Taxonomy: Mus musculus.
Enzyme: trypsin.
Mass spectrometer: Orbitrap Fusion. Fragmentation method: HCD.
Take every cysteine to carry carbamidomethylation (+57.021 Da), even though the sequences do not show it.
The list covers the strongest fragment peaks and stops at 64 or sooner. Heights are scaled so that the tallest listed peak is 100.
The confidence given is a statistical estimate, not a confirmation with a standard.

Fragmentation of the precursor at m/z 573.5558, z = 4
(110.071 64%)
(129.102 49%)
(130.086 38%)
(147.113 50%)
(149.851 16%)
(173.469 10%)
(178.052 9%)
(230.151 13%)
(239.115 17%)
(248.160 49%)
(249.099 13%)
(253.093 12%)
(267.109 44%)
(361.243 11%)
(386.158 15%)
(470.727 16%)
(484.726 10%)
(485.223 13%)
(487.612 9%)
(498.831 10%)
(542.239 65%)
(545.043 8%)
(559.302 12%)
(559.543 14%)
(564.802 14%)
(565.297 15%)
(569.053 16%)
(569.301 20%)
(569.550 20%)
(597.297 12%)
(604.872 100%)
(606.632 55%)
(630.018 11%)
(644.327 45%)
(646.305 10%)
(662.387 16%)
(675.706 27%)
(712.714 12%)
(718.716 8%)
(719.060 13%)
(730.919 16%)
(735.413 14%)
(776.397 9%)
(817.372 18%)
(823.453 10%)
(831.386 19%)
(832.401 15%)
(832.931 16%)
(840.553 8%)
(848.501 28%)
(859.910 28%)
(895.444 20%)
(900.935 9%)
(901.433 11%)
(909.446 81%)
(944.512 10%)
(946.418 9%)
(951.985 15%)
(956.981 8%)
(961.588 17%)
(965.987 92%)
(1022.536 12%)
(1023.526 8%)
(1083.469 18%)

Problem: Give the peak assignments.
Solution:
| m/z | ion |
|---|---|
| 147.113 | y1 +K |
| 248.160 | y2 +T |
| 361.243 | y3 +L |
| 840.553 | y8 |
| 498.831 | y9++ +R |
| 604.872 | y11++ +PD |
| 662.387 | y12++ +D |
| 730.919 | y13++ +H |
| 487.612 | y13+++ |
| 823.453 | y15++ +GQ |
| 630.018 | y16+++ +K[+114.0429] |
| 675.706 | y17+++ +H |
| 718.716 | y18+++ +E |
| 267.109 | b2 +HE |
| 646.305 | b4 +HK[+114.0429] |
| 831.386 | b6 +GQ |
| 484.726 | b7++ +H |
| 1083.469 | b8 +D |
| 542.239 | b8++ |
| 859.910 | b14++ |
| 909.446 | b15++ +V |
| 606.632 | b15+++ |
| 965.987 | b16++ +L |
| 644.327 | b16+++ |
| 1022.536 | b17++ +L |
| 129.102 | y1-H2O |
| 130.086 | y1-NH3 |
| 230.151 | y2-H2O |
| 249.099 | b2-H2O |
| 386.158 | b3-H2O |
| 900.935 | b15-NH3++ |
| 956.981 | b16-H2O++ |
| 239.115 | a2 |
| 569.053 | parent-H2O++++ |
| 569.301 | parent-NH3++++ |
| 253.093 | internal HD |
| 110.071 | imm. H |
| 569.550 | parent-NH3++++ isotope |
| 901.433 | b15-NH3++ isotope |

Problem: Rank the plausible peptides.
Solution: HEHK[+114.0429]GQHDPDRPIGVLLTK
Conf.: 99%

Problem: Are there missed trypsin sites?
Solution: None.

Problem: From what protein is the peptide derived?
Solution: Tight junction protein 2 (Tjp2, Q9Z0U1), residues 274 to 292.